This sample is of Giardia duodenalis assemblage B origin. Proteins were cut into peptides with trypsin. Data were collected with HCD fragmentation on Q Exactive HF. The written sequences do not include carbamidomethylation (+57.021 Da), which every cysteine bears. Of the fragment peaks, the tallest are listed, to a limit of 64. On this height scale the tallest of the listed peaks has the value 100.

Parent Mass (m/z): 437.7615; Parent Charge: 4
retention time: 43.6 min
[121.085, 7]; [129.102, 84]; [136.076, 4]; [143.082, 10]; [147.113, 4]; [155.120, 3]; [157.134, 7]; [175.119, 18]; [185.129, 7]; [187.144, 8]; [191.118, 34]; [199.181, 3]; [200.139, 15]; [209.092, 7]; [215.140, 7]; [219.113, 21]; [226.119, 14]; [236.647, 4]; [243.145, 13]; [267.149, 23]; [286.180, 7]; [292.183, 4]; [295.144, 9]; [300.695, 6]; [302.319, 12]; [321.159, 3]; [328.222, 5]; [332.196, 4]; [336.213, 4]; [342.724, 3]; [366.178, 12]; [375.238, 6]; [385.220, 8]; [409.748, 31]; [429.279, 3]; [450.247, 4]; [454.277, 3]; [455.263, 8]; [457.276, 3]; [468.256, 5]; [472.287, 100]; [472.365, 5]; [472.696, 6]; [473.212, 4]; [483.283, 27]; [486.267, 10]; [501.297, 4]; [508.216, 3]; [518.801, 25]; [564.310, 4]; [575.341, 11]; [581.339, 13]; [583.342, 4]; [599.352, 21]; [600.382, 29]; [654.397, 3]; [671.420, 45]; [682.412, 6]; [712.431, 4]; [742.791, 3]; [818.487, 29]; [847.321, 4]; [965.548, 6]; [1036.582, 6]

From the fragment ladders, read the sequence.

Precursor m/z = 437.7615, charge = 4+, neutral mass = 1747.017 Da.

y ions in order from the C-terminus, measured from water plus a proton (19.018):
y1 175.119: +156.101 = R
y3 375.238: +200.119 = possibly L/I + S, or T + V (order not shown)
y4 472.287: +97.049 = P
y5 600.382: +128.095 = K
y6 671.420: +71.038 = A
y7 818.487: +147.067 = F
y8 965.548: +147.061 = F
y9 1036.582: +71.034 = A
Remaining mass between the last y ion and MH+: 711.44 = a stretch of undetermined residues

From the N-terminus, the b series, with one proton (1.007) as its origin:
b2 143.082: +142.075 = a gap consistent with A + A
b4 385.220: +242.138 = possibly E + L/I, or K + N (order not shown)
b5 486.267: +101.047 = T
b6 599.352: +113.085 = L/I
b7 712.431: +113.079 = L/I

Combined: (142.075 Da)(242.138 Da)TLLAFFAKP(200.119 Da)R. These steps give only the mass of each gap. L is written for L/I.

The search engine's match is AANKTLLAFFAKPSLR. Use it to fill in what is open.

Gap 142.075 -> AA (142.074)
Gap 242.138 -> NK (242.138)
Gap 200.119 -> SL (200.116)
The whole peptide comes to 1747.014 Da, against 1747.017 measured.

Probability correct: 0.99
Fragment annotation:
mz,ion
143.082,b2
157.134,int(LA-28)
175.119,y1
185.129,int(LA)
187.144,int(TL-28)
191.118,int(AF-28)
200.139,int(AK)
215.140,int(TL)
219.113,int(AF)
236.647,y4^2
243.145,int(NK)
267.149,int(FF-28)
292.183,y5-17^2
295.144,int(FF)
300.695,y5^2
328.222,int(TLL)
332.196,int(LAF)
336.213,y6^2
366.178,int(AFF)
375.238,y3
385.220,b4
409.748,y7^2
454.277,y4-18
455.263,y4-17
457.276,int(NKTL)
468.256,b5-18
472.287,y4
483.283,y8^2
486.267,b5
518.801,y9^2
575.341,y10^2
581.339,b6-18
583.342,parent^3
599.352,b6
600.382,y5
654.397,y6-17
671.420,y6
682.412,y12^2
712.431,b7
818.487,y7
965.548,y8
1036.582,y9